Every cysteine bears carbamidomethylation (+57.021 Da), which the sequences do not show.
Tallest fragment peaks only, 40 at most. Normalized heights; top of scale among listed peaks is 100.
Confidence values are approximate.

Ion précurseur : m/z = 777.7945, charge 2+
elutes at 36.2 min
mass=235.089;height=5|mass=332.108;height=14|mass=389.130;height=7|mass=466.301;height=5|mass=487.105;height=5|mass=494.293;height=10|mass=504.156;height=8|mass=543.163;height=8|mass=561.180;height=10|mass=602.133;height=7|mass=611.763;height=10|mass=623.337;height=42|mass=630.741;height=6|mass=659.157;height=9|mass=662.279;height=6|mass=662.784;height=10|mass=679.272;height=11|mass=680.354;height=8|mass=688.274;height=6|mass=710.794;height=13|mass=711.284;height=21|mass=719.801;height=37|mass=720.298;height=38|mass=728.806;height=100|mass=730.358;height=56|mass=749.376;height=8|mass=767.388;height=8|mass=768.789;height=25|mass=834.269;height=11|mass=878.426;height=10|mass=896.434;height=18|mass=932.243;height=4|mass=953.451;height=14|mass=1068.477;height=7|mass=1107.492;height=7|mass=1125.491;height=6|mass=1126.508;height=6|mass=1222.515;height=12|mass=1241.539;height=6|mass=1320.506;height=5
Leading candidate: VPSPLEGSEGDGDT[+79.9663]D (0.99)
Modified residues: phosphorylation on T14
Formula: C59H92N15O32P
Precursor error: -1.7 ppm
Interpreted peaks:
- 332.108: y3-H3PO4
- 389.130: y4-H3PO4
- 466.301: a5
- 487.105: y4
- 494.293: b5
- 504.156: y5-H3PO4
- 561.180: y6-H3PO4
- 602.133: y5
- 623.337: b6
- 659.157: y6
- 680.354: b7
- 728.806: precursor-H3PO4 2+
- 749.376: b8-H2O
- 767.388: b8
- 768.789: precursor-H2O 2+
- 834.269: y9-H3PO4
- 878.426: b9-H2O
- 896.434: b9
- 932.243: y9
- 953.451: b10
- 1068.477: b11
- 1107.492: b12-H2O
- 1125.491: b12
- 1222.515: b13-H2O

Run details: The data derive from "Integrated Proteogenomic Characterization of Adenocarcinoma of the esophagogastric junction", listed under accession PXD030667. Species: Homo sapiens. Cleavage enzyme: trypsin. What were the spectra measured on? autoflex.